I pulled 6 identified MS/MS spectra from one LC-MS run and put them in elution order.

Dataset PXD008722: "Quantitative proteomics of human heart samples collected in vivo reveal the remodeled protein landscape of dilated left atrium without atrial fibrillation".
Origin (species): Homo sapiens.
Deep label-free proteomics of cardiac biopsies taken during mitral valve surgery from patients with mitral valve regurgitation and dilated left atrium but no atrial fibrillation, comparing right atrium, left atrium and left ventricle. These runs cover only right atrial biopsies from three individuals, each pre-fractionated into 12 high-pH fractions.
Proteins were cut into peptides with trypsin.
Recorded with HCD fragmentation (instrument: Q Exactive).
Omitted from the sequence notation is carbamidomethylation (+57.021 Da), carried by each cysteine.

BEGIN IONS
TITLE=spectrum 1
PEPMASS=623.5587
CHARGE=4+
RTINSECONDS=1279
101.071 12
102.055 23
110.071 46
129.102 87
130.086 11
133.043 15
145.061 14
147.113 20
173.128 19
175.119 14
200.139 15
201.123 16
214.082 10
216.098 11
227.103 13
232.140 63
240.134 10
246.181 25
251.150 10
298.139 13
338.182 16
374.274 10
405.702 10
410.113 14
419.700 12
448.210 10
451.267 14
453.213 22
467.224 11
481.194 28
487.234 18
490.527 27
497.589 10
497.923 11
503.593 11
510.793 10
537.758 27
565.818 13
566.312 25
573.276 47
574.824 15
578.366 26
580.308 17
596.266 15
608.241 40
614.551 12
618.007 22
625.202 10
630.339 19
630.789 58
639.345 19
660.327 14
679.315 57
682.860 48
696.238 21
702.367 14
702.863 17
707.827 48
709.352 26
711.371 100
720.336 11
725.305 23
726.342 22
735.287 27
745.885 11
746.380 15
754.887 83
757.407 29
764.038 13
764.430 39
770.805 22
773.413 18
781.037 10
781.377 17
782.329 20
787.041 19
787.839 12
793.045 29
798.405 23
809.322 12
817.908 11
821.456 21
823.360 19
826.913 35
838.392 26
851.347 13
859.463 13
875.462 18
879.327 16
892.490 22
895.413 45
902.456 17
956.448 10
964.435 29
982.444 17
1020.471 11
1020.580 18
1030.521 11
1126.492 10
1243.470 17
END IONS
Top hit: LSLHEEEGSSGSEQKQGEGFKVK via the M+1 peak 99%
Ion assignments: 101.071 [immonium Q] | 102.055 [immonium E] | 110.071 [immonium H] | 129.102 [y1-H2O] | 130.086 [y1-NH3] | 145.061 [internal GS] | 147.113 [y1] | 173.128 [a2] | 201.123 [b2] | 246.181 [y2] | 251.150 [internal LH] | 338.182 [internal SLH] | 374.274 [y3] | 419.700 [b7(2+)] | 448.210 [b8(2+)] | 451.267 [b4] | 467.224 [internal SLHE] | 503.593 [y14(3+)] | 510.793 [y9(2+)] | 565.818 [y10-H2O(2+)] | 566.312 [y10-NH3(2+)] | 573.276 [y21(4+)] | 574.824 [y10(2+)] | 578.366 [y5] | 580.308 [b5] | 630.339 [y11-H2O(2+)] | 639.345 [y11(2+)] | 682.860 [y12(2+)] | 702.367 [y13-H2O(2+)] | 702.863 [y13-NH3(2+)] | 709.352 [b6] | 711.371 [y13(2+)] | 726.342 [y20(3+)] | 745.885 [y14-H2O(2+)] | 746.380 [y14-NH3(2+)] | 754.887 [y14(2+)] | 764.038 [y21(3+)] | 764.430 [y7] | 793.045 [y22(3+)] | 798.405 [y15(2+)] | 817.908 [y16-H2O(2+)] | 826.913 [y16(2+)] | 838.392 [b7] | 875.462 [y8-NH3] | 892.490 [y8] | 895.413 [b8] | 964.435 [b9-H2O] | 982.444 [b9] | 1020.471 [y19(2+)] | 1020.580 [y9] | 1126.492 [b11]

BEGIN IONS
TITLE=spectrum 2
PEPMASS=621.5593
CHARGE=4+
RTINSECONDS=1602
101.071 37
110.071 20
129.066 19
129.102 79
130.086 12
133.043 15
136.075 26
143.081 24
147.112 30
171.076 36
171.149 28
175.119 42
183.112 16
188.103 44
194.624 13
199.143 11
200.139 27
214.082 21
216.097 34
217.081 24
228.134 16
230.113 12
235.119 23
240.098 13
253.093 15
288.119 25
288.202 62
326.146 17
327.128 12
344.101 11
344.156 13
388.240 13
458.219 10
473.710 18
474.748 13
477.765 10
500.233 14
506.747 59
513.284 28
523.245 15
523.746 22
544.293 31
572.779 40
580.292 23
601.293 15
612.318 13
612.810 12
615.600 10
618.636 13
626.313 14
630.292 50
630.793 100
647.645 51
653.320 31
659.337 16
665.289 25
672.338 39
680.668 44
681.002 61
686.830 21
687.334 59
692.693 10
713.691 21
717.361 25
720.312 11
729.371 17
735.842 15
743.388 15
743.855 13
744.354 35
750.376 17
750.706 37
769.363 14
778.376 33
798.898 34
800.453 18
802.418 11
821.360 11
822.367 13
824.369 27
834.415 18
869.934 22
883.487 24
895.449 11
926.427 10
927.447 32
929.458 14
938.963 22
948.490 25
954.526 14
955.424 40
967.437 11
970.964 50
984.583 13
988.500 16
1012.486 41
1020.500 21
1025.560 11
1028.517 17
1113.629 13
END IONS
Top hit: NTQVVSDAAYKGVHPHIVEM[Oxidation]DR via the M+1 peak 99%
Ion assignments: 101.071 [immonium Q] | 110.071 [immonium H] | 136.075 [immonium Y] | 175.119 [y1] | 188.103 [a2] | 216.097 [b2] | 326.146 [b3-H2O] | 327.128 [b3-NH3] | 344.156 [b3] | 458.219 [y7(2+)] | 474.748 [y8-CH4SO(2+)] | 506.747 [y8(2+)] | 580.292 [y15(3+)] | 601.293 [y5-CH4SO] | 618.636 [y16(3+)] | 647.645 [y17(3+)] | 653.320 [y11(2+)] | 665.289 [y5] | 680.668 [y18(3+)] | 681.002 [y18(3+) M+1] | 713.691 [y19(3+)] | 717.361 [y12(2+)] | 744.354 [b7] | 778.376 [y6] | 798.898 [y13(2+)] | 802.418 [y14-CH4SO(2+)] | 834.415 [y14(2+)] | 869.934 [y15(2+)] | 895.449 [y16-CH4SO(2+)] | 927.447 [y16(2+)] | 938.963 [y17-CH4SO(2+)] | 948.490 [y8-CH4SO] | 970.964 [y17(2+)] | 988.500 [y18-CH4SO(2+)] | 1012.486 [y8] | 1020.500 [y18(2+)]

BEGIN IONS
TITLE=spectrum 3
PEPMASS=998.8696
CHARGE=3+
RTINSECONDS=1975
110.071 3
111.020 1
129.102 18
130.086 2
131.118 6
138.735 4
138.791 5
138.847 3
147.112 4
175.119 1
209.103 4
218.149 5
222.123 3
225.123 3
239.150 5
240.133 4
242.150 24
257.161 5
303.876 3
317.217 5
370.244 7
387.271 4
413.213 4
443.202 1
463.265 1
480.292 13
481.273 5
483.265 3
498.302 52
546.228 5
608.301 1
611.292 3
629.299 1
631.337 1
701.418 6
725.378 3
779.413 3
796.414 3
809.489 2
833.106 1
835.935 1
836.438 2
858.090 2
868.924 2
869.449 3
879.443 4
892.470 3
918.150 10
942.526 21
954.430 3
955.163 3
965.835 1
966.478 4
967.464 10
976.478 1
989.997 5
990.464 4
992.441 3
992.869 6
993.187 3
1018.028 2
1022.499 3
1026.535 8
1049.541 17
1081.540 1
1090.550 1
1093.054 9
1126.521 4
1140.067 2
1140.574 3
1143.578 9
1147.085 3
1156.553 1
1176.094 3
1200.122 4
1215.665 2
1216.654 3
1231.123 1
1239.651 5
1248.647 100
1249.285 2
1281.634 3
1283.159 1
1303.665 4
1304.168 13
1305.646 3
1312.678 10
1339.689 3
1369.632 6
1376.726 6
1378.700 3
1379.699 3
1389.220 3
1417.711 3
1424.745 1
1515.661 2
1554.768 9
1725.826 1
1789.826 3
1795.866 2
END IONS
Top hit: LQKQPLTSPGSVSPSRDSSVPGSPSSIVAK via the M+1 peak 99%
Ion assignments: 129.102 [y1-H2O] | 130.086 [y1-NH3] | 147.112 [y1] | 218.149 [y2] | 225.123 [b2-NH3] | 242.150 [b2] | 257.161 [internal QK] | 317.217 [y3] | 370.244 [b3] | 480.292 [b4-H2O] | 481.273 [b4-NH3] | 498.302 [b4] | 701.418 [y7] | 809.489 [b7] | 835.935 [y17(2+)] | 836.438 [y17(2+) M+1] | 918.150 [y28(3+)] | 942.526 [y10] | 1018.028 [b20-NH3(2+)] | 1026.535 [b20(2+)] | 1049.541 [y22(2+)] | 1093.054 [y23(2+)] | 1143.578 [y24(2+)] | 1147.085 [b23(2+)] | 1200.122 [y25(2+)] | 1215.665 [y13] | 1239.651 [y26-H2O(2+)] | 1248.647 [y26(2+)] | 1303.665 [y27-H2O(2+)] | 1304.168 [y27-NH3(2+)] | 1312.678 [y27(2+)] | 1376.726 [y28(2+)]

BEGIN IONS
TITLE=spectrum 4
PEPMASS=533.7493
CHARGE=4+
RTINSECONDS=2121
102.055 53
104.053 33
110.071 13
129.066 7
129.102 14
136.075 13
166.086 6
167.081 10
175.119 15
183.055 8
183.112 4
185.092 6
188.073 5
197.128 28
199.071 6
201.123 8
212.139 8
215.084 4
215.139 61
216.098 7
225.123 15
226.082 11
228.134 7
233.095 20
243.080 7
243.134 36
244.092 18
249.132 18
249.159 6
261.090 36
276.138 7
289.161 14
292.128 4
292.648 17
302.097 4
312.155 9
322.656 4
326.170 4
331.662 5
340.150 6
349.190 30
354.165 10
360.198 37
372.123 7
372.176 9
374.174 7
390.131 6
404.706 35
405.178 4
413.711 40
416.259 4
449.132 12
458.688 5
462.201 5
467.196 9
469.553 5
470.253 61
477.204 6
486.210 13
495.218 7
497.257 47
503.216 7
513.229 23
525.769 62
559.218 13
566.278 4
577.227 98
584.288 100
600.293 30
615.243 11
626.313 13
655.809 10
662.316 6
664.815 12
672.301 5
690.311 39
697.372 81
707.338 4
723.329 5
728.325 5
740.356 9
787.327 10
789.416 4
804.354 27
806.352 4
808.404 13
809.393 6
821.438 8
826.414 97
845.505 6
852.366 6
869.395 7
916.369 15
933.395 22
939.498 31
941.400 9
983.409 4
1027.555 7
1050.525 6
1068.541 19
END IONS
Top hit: KM[Oxidation]EGDLNEMEIQ[Deamidated]LSHANR 99%
Mass error: +0.3 ppm
Ion assignments: 102.055 [immonium E] | 104.053 [immonium M] | 110.071 [immonium H] | 175.119 [y1] | 183.112 [internal LS-H2O] | 201.123 [internal LS] | 212.139 [b2-CH4SO] | 215.139 [internal EI-CO] | 216.098 [internal NE-CO] | 225.123 [internal EI-H2O] | 226.082 [internal NE-H2O] | 228.134 [internal LN] | 233.095 [internal EM-CO] | 243.080 [internal EM-H2O] | 243.134 [internal EI] | 244.092 [internal NE] | 249.132 [y4(2+)] | 261.090 [internal EM] | 276.138 [b2] | 289.161 [y2] | 292.648 [y5(2+)] | 302.097 [internal EGD] | 349.190 [y6(2+)] | 354.165 [internal EIQ[Deamidated]-H2O] | 360.198 [y3] | 372.123 [internal EME-H2O] | 372.176 [internal EIQ[Deamidated]] | 374.174 [internal MEI] | 390.131 [internal EME] | 404.706 [y7-H2O(2+)] | 405.178 [b3] | 413.711 [y7(2+)] | 449.132 [internal M[Oxidation]EGD] | 458.688 [b8-NH3(2+)] | 462.201 [b4] | 470.253 [y8(2+)] | 497.257 [y4] | 503.216 [internal EMEI] | 513.229 [b5-CH4SO] | 525.769 [y9-H2O(2+)] | 559.218 [b5-H2O] | 566.278 [y5-H2O] | 577.227 [b5] | 584.288 [y5] | 600.293 [y10(2+)] | 626.313 [b6-CH4SO] | 655.809 [y11-H2O(2+)] | 662.316 [a6] | 664.815 [y11(2+)] | 672.301 [b6-H2O] | 690.311 [b6] | 697.372 [y6] | 740.356 [b7-CH4SO] | 787.327 [b7-NH3] | 804.354 [b7] | 808.404 [y7-H2O] | 809.393 [y7-NH3] | 826.414 [y7] | 869.395 [b8-CH4SO] | 916.369 [b8-NH3] | 933.395 [b8] | 939.498 [y8] | 1050.525 [y9-H2O] | 1068.541 [y9]

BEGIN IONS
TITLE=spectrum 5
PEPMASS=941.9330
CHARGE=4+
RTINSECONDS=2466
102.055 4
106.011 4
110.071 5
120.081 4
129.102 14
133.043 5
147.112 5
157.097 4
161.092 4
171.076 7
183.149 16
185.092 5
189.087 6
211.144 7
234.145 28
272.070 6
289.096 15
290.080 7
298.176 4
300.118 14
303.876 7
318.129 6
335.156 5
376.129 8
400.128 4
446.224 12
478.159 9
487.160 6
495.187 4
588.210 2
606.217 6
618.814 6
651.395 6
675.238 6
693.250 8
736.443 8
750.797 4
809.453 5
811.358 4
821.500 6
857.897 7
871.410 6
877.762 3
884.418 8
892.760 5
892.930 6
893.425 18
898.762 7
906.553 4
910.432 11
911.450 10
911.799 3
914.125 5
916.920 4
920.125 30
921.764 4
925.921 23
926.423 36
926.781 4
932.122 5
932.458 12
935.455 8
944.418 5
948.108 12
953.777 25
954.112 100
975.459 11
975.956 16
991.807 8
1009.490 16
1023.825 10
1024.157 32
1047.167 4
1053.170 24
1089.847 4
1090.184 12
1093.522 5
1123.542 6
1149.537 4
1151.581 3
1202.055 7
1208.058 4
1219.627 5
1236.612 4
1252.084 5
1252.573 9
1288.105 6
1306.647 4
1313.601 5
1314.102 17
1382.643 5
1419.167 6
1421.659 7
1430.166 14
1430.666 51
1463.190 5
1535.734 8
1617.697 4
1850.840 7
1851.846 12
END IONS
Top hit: TSECQSPLPSTATSEHVVPSEGEDLGSERFTPDSK via the M+3 peak 90%
Ion assignments: 102.055 [immonium E] | 110.071 [immonium H] | 120.081 [immonium F] | 129.102 [y1-H2O] | 133.043 [immonium C(cam)] | 147.112 [y1] | 161.092 [a2] | 171.076 [b2-H2O] | 189.087 [b2] | 234.145 [y2] | 298.176 [internal SPL] | 300.118 [b3-H2O] | 318.129 [b3] | 376.129 [internal CQS] | 446.224 [y4] | 478.159 [b4] | 588.210 [b5-H2O] | 606.217 [b5] | 618.814 [y11(2+)] | 675.238 [b6-H2O] | 693.250 [b6] | 916.920 [y17-H2O(2+)] | 925.921 [y17(2+)] | 926.423 [y17(2+) M+1] | 953.777 [y27(3+)] | 954.112 [y27(3+) M+1] | 975.459 [y18(2+)] | 975.956 [y18(2+) M+1] | 1023.825 [y29(3+)] | 1024.157 [y29(3+) M+1] | 1093.522 [y20(2+)] | 1123.542 [y10] | 1149.537 [y21-NH3(2+)] | 1236.612 [y11] | 1252.084 [y23(2+)] | 1421.659 [y27-NH3(2+)] | 1430.166 [y27(2+)] | 1430.666 [y27(2+) M+1] | 1850.840 [y17] | 1851.846 [y17 M+1]

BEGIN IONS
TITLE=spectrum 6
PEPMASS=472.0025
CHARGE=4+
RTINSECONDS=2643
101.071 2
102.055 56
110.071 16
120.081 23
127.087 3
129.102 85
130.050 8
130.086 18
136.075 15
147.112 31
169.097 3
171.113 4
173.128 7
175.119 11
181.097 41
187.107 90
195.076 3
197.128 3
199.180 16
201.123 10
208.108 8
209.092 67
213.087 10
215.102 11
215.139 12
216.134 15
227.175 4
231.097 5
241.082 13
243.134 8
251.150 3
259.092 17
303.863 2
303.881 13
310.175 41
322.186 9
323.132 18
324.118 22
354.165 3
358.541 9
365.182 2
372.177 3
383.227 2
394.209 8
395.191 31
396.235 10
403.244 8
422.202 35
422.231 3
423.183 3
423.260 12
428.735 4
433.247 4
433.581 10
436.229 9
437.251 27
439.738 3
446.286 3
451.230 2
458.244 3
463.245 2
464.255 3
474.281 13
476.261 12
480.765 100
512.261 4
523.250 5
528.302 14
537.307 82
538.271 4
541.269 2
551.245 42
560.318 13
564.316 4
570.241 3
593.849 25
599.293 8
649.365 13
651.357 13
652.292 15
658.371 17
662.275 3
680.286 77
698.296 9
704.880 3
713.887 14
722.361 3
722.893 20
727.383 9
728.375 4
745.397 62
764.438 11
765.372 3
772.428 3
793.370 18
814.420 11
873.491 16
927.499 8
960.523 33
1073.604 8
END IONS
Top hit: QPDVEEILSKGQHLYK via the M+1 peak 99%
Ion assignments: 101.071 [a1] | 102.055 [immonium E] | 110.071 [immonium H] | 129.102 [y1-H2O] | 130.086 [y1-NH3] | 136.075 [immonium Y] | 147.112 [y1] | 173.128 [internal LS-CO] | 187.107 [internal DV-CO] | 199.180 [internal IL-CO] | 201.123 [internal LS] | 208.108 [b2-H2O] | 209.092 [b2-NH3] | 213.087 [internal PD] | 215.102 [internal DV] | 215.139 [internal EI-CO] | 216.134 [internal SK] | 227.175 [internal IL] | 231.097 [internal EE-CO] | 241.082 [internal EE-H2O] | 243.134 [internal EI] | 251.150 [internal HL] | 259.092 [internal EE] | 310.175 [y2] | 323.132 [b3-H2O] | 324.118 [b3-NH3] | 354.165 [internal EEI-H2O] | 358.541 [y9(3+)] | 372.177 [internal EEI] | 396.235 [y10(3+)] | 422.202 [b4-H2O] | 423.183 [b4-NH3] | 423.260 [y3] | 428.735 [y7-NH3(2+)] | 436.229 [internal GQHL] | 437.251 [y7(2+)] | 439.738 [y15(4+)] | 480.765 [y8(2+)] | 528.302 [y9-H2O(2+)] | 537.307 [y9(2+)] | 551.245 [b5-H2O] | 560.318 [y4] | 570.241 [internal PDVEE] | 593.849 [y10(2+)] | 649.365 [y11-H2O(2+)] | 658.371 [y11(2+)] | 680.286 [b6-H2O] | 698.296 [b6] | 713.887 [y12-H2O(2+)] | 722.361 [b13-H2O(2+)] | 722.893 [y12(2+)] | 728.375 [y6-NH3] | 745.397 [y6] | 772.428 [y13(2+)] | 793.370 [b7-H2O] | 873.491 [y7] | 960.523 [y8] | 1073.604 [y9]